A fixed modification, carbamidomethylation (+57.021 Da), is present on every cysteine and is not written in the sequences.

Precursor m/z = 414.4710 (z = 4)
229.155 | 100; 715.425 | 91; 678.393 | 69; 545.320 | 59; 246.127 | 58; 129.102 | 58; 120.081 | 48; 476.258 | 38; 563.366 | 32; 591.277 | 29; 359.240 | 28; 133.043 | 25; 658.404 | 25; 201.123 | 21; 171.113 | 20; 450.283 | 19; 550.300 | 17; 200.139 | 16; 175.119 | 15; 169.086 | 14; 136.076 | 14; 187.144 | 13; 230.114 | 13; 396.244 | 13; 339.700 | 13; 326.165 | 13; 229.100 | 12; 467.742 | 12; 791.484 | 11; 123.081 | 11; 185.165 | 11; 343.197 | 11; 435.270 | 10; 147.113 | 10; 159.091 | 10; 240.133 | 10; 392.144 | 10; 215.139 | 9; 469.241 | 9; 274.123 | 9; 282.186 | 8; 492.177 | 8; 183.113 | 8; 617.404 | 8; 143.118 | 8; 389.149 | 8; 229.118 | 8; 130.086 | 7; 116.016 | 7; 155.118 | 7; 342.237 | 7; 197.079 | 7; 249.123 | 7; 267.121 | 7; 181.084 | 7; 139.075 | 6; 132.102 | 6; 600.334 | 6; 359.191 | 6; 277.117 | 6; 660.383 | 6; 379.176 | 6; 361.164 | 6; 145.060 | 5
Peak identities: {"120.081": "immonium F", "129.102": "y1-H2O", "130.086": "y1-NH3", "133.043": "immonium C(cam)", "147.113": "y1", "183.113": "b2-NH3", "200.139": "b2", "230.114": "b4-NH3++", "282.186": "y4++", "339.700": "y5++", "389.149": "int. DLC", "392.144": "int. FED", "396.244": "y6++", "450.283": "y3", "467.742": "y7-NH3++", "563.366": "y4", "591.277": "b5", "660.383": "y5-H2O", "678.393": "y5", "791.484": "y6"}
Candidate peptides: {"AKFEDLCIDLFRK": "secure"}
Formula: C75H119N19O21S | Monoisotopic mass: 1653.8549 Da | Error: +0.0 ppm | Explained intensity: 35% | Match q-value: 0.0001 | Protein's organism: Giardia intestinalis | Observed mass: 1653.855 Da
Probable second peptide in the scan: IGLWALR (2+, m/z 414.76): b2 171.113, y1 175.119, y3 359.240, y4 545.320, y5 658.404, y6 715.425

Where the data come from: Taxon: Giardia lamblia ATCC 50803. Conditions of this sample: material: trophozoite cells; medium: TYI-S-33; strain: WB-C6; genotype: parental, metronidazole sensitive. Proteins were proteolysed with trypsin. Mass spectrometer Q Exactive Plus, fragmentation HCD.